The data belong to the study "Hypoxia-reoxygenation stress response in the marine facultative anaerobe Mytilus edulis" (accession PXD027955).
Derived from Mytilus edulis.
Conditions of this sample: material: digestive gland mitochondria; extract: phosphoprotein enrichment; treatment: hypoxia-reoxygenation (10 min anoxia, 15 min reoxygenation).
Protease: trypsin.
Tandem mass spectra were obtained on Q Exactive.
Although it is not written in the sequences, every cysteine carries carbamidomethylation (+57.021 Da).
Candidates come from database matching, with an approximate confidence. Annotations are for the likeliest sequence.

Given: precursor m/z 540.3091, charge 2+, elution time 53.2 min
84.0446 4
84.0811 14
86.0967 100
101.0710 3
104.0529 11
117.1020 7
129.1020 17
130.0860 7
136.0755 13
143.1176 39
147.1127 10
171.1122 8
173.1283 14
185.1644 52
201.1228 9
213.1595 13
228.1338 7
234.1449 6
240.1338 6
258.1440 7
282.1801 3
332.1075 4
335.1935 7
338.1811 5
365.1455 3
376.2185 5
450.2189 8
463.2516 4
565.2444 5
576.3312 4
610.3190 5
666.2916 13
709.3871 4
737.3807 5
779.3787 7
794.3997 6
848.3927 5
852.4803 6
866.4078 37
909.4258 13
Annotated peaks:
147.1127 → y1 +K
376.2185 → y3 +TQ
610.3190 → y5 +YA
709.3871 → y6 +V
171.1122 → b2 +LG
258.1440 → b3 +S
129.1020 → y1-H2O
130.0860 → y1-NH3
240.1338 → b3-H2O
143.1176 → a2
173.1283 → int SL-CO
201.1228 → int SL
463.2516 → int SLVY
84.0446 → immonium Q-NH3
84.0811 → immonium K-NH3
86.0967 → immonium L/I
101.0710 → immonium Q
136.0755 → immonium Y
Peptide: LGSLVYATQK [99%]
Matched intensity: 54%; Bonds covered: 6 of 9; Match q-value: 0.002; Protein match: 4-hydroxy-2-oxoglutarate aldolase, mitochondrial (MEDL_10206, A0A8S3QIQ0); Protein positions: 204-213; Order not fixed by the main ion series: L1-G2, Y6-A7, T8-Q9
Looks chimeric with: VISLTDDTSK, charge 2, m/z 539.78; its peaks: b2 213.1595, y2 234.1449, y3 335.1935, y4 450.2189, y5 565.2444, y6 666.2916, y7 779.3787, y8 866.4078